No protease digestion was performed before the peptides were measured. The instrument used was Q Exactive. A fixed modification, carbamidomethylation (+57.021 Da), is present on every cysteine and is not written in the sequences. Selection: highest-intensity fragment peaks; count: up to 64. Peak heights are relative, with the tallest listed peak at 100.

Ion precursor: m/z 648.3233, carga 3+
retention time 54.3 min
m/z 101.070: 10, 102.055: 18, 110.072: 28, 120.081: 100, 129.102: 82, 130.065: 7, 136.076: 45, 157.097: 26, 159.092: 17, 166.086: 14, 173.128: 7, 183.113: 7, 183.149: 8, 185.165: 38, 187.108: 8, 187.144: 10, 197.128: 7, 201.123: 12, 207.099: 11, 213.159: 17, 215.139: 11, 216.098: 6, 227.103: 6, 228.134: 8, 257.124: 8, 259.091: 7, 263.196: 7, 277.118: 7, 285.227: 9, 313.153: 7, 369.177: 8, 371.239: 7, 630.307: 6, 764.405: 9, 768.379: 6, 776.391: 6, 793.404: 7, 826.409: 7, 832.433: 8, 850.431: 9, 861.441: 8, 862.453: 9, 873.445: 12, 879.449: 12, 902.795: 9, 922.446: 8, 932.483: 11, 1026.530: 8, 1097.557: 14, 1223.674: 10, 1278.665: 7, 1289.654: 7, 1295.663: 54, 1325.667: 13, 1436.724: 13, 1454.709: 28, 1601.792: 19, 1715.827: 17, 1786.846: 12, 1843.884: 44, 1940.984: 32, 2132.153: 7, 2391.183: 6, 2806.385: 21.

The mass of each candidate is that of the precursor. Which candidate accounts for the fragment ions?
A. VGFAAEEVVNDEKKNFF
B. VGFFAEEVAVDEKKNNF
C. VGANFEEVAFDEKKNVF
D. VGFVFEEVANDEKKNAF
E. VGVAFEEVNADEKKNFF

(C)

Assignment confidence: 0.99
Peak labels: imm E 102.055 | imm F 120.081 | a2+ 129.102 | b2+ 157.097 | y1+ 166.086 | b3+ 228.134 | internal-EE 259.091 | internal-FE 277.118 | internal-KKN 371.239 | y7-H2O+ 861.441 | y7+ 879.449 | y16++ 922.446 | y8+ 1026.530 | y9+ 1097.557 | y11+ 1325.667 | y12-H2O+ 1436.724 | y12+ 1454.709 | y13+ 1601.792 | y14+ 1715.827 | y15+ 1786.846 | y16+ 1843.884